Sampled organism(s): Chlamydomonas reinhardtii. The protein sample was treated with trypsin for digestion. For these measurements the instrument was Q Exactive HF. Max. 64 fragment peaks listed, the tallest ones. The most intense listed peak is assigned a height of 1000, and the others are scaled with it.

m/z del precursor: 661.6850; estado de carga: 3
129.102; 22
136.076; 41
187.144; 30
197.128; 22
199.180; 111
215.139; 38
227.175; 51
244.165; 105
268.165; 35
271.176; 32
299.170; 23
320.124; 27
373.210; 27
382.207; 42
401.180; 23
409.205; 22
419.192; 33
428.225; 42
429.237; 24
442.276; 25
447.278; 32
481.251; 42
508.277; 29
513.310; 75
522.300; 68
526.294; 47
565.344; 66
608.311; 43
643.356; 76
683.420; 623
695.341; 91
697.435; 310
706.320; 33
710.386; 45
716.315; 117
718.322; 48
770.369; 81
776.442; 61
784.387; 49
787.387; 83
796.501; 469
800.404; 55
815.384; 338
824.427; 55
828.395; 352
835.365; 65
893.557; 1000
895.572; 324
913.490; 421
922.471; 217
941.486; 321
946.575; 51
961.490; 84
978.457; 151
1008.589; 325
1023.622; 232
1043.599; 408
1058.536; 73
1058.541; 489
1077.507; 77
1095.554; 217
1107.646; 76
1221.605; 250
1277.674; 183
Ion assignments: {"y1-H2O": 129.102, "Imm-Y": 136.076, "a2": 199.180, "b2": 227.175, "y2": 244.165, "y8++": 481.251, "y6": 710.386, "y7": 824.427, "y8": 961.490, "y9": 1058.541, "y10": 1221.605}
Sequence: ILYSSVVYPHNYGFVPK
Match confidence: strong
Other candidates: none in contention
Mods: none
Mass error: +1.5 ppm
Backbone bonds with an ion: 7 of 16
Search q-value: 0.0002
Source protein: Soluble inorganic pyrophosphatase 2 (ppa2, Q949J1)
Taxon: Chlamydomonas reinhardtii
Residues whose order the peaks leave open: Y3-V7, Y12-V15, P16-K17
Further peaks fit a co-eluting peptide: AGGLQVLPAVIQR, charge 2, m/z 661.40; its peaks: b4 299.170, b6 526.294, y6 683.420, y7 796.501, y8 895.572